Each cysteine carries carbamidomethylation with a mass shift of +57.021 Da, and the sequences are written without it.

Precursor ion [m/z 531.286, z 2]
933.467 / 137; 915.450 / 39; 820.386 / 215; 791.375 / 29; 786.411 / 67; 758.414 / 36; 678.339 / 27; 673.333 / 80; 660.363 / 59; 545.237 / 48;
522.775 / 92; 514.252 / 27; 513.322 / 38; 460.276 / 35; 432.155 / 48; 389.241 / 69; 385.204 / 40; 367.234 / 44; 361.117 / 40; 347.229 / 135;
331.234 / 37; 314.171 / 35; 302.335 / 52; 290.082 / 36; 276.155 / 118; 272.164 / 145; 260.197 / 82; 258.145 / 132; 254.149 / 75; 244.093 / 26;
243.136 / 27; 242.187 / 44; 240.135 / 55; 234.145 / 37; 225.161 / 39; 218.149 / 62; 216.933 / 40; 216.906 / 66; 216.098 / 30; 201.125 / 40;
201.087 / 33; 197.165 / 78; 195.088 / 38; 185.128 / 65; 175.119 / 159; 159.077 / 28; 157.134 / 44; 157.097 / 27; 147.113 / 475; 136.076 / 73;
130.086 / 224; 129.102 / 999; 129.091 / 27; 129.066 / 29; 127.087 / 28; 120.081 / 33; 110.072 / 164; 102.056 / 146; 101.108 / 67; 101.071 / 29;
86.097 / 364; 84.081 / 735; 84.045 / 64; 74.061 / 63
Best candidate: KLCEAAIEK
Confidence: 50%
Close rivals: KLCEAALEK, 50%
Leucine and isoleucine cannot be told apart here.
Assignments (first sequence):
84.045 immonium E-18
84.081 immonium K-17
86.097 immonium L/I
101.108 a1
102.056 immonium E
129.102 y1-18
130.086 y1-17
147.113 y1
225.161 b2-17
242.187 b2
258.145 y2-18
276.155 y2
314.171 int(AIE)
361.117 int(CEA)
385.204 b7-17^2
389.241 y3
432.155 int(CEAA)
460.276 y4
522.775 parent-17^2
660.363 y6
673.333 b6
786.411 b7
820.386 y7
915.450 b8
933.467 y8

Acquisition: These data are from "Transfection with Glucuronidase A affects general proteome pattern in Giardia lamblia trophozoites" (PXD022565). Species sampled: Giardia duodenalis assemblage B. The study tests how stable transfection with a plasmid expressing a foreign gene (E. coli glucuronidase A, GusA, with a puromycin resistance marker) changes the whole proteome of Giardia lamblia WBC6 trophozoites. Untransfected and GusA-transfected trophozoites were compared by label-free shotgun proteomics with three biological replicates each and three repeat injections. Sample details: strain: WBC6; material: trophozoites; genotype: wild type (untransfected); medium: modified TYI-S-33. Proteins were subjected to digestion with trypsin. Acquired on Q Exactive HF with HCD.